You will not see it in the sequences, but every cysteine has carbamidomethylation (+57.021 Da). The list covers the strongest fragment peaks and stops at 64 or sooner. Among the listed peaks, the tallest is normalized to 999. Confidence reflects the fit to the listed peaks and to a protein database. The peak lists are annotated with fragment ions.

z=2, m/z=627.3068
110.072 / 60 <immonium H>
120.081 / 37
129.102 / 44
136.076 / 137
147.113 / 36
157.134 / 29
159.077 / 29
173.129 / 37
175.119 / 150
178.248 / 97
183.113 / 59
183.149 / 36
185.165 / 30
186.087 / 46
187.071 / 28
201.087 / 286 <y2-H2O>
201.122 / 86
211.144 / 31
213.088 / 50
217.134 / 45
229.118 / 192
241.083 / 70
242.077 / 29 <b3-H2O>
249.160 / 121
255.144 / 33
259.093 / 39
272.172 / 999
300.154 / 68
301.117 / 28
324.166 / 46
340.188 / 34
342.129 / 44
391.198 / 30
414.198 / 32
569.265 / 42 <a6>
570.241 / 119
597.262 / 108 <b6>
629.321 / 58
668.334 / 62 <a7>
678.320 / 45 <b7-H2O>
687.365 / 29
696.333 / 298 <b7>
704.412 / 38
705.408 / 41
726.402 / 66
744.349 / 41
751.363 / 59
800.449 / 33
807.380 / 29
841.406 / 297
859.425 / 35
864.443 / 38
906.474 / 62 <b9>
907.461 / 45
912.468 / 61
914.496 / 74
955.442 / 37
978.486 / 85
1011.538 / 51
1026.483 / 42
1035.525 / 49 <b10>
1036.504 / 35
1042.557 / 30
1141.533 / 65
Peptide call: GSDISHVPLEEA [0.65]
Measured neutral mass: 1252.599 Da

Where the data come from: Organism: Moorella thermoacetica ATCC 39073. Digestion: trypsin. Spectra from Orbitrap Fusion Lumos, fragmentation method HCD.